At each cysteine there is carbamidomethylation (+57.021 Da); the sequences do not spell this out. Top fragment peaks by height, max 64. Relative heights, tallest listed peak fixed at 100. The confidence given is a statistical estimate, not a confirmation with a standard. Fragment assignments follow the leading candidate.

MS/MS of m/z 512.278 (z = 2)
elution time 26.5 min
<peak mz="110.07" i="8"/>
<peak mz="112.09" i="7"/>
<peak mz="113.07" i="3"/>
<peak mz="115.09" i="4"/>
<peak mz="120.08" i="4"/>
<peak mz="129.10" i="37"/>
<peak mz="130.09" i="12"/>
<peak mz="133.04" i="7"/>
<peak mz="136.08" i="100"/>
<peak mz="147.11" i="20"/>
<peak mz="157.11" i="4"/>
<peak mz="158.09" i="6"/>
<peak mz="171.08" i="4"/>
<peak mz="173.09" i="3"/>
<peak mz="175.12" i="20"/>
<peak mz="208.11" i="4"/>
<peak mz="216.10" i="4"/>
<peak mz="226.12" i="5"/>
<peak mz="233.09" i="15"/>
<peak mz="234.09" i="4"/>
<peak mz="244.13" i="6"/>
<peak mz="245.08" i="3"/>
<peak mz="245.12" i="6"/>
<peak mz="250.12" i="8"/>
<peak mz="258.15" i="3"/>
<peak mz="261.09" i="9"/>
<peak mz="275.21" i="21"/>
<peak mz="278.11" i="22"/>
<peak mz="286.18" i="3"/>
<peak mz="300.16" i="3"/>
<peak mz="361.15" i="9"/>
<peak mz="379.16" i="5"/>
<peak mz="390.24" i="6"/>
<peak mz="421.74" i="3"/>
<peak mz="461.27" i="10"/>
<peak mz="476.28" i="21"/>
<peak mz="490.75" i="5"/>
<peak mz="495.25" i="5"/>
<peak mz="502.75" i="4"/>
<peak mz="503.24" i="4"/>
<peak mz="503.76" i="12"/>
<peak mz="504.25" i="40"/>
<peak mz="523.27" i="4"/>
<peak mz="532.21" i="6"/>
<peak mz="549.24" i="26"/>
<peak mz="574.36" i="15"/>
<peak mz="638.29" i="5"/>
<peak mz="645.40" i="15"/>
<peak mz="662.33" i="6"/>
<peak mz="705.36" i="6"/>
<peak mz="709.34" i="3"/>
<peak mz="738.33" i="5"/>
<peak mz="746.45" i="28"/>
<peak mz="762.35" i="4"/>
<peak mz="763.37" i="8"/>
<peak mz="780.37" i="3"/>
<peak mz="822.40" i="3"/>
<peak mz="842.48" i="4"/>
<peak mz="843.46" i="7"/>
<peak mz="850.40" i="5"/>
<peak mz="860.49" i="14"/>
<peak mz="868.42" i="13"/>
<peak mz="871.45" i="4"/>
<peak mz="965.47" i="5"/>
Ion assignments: {"y1 +K": 147.11, "y2 +K": 275.21, "y3 +D": 390.24, "y4 +A": 461.27, "y5 +L": 574.36, "y6 +A": 645.40, "y7 +T": 746.45, "y8 +N": 860.49, "b2 +YN": 278.11, "b3 +T": 379.16, "y1-H2O": 129.10, "y1-NH3": 130.09, "y8-H2O": 842.48, "y8-NH3": 843.46, "y8-H2O^2": 421.74, "b2-NH3": 261.09, "b3-H2O": 361.15, "a2": 250.12, "precursor-NH3^2": 503.76, "internal-TA": 173.09, "internal-NT": 216.10, "internal-DK": 244.13, "internal-TAL": 286.18, "internal-LAD": 300.16, "immonium Y": 136.08}
Putative IDs:
  YNTALADKK (99%)
PTMs: none; Formula: C45H74N12O15; Calculated mass: 1022.5397 Da; Share of listed intensity explained: 56%; Cleavages seen: 8 of 8; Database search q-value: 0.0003; From protein: Lamin Dm0 (101743323, A0A8R1WPW6); Location: 177-185; Order not shown by the fragments: none
Probable co-eluting peptide: RYNDLTSR [z=2] - y1 175.12, y4 476.28, b4 549.24, b5 662.33, y6 705.36, b6 763.37, b7 850.40, y7 868.42

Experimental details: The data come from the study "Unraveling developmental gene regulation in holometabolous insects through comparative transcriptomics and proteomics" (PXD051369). The sample is from Bombyx mori. Conditions of this sample: material: whole animal; time: pupa, day 3 post-pupation; stage: pupa. Digestion of the proteins employed trypsin. Acquisition: HCD on Orbitrap Exploris 480.